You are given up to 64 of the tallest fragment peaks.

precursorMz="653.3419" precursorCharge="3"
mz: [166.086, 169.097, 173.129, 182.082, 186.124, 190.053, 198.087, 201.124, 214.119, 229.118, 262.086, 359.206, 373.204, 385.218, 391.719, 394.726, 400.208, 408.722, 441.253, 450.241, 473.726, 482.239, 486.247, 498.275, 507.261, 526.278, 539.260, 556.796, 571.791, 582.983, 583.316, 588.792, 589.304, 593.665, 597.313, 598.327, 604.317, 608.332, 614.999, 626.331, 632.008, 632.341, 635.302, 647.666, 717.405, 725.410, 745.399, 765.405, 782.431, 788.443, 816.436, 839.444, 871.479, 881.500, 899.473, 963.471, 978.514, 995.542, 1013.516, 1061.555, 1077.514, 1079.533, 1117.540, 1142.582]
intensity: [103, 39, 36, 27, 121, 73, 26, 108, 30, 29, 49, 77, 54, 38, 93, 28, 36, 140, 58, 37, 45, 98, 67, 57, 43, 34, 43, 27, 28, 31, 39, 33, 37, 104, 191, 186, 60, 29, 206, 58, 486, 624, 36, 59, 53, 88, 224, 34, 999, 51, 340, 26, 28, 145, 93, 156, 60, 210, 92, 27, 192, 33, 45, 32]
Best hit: DLRVNFAM[Oxidation]NVGKARGFF
Reliability: very high
Mass error: +2.4 ppm
Matched intensity: 85%
Bond coverage: 13 of 16
Protein's organism: Homo sapiens
Observed mass: 1957.004 Da
Order not shown by the fragments: V4-N5, R14-F16
Fragment matches:
| m/z | ion |
|---|---|
| 166.086 | y1 |
| 526.278 | y4 |
| 597.313 | y5 |
| 725.410 | y6 |
| 782.431 | y7 |
| 391.719 | y7^2+ |
| 881.500 | y8 |
| 441.253 | y8^2+ |
| 995.542 | y9 |
| 498.275 | y9^2+ |
| 1142.582 | y10 |
| 571.791 | y10^2+ |
| 614.999 | y16^3+ |
| 229.118 | b2 |
| 385.218 | b3 |
| 598.327 | b5 |
| 745.399 | b6 |
| 373.204 | b6^2+ |
| 816.436 | b7 |
| 408.722 | b7^2+ |
| 963.471 | b8 |
| 482.239 | b8^2+ |
| 1077.514 | b9 |
| 539.260 | b9^2+ |
| 588.792 | b10^2+ |
| 765.405 | y7-17 |
| 978.514 | y9-17 |
| 400.208 | b7-17^2+ |
| 899.473 | b8-64 |
| 473.726 | b8-17^2+ |
| 1013.516 | b9-64 |
| 201.124 | a2 |
| 717.405 | a6 |
| 788.443 | a7 |
| 632.008 | parent-64^3+ |
| 647.666 | parent-17^3+ |
| 186.124 | internal GK |
| 214.119 | internal VN |
| 262.086 | internal M[Oxidation]N |
| 632.341 | parent-64^3+ 13C |

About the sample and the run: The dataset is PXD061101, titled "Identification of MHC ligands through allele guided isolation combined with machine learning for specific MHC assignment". Sample species: Homo sapiens. Conditions of this sample: strain: LP-1; material: cell line MHC class I immunopeptides; extract: 35% acetonitrile C18 elution. These are peptides measured without any protease digest. Acquired on Q Exactive with HCD.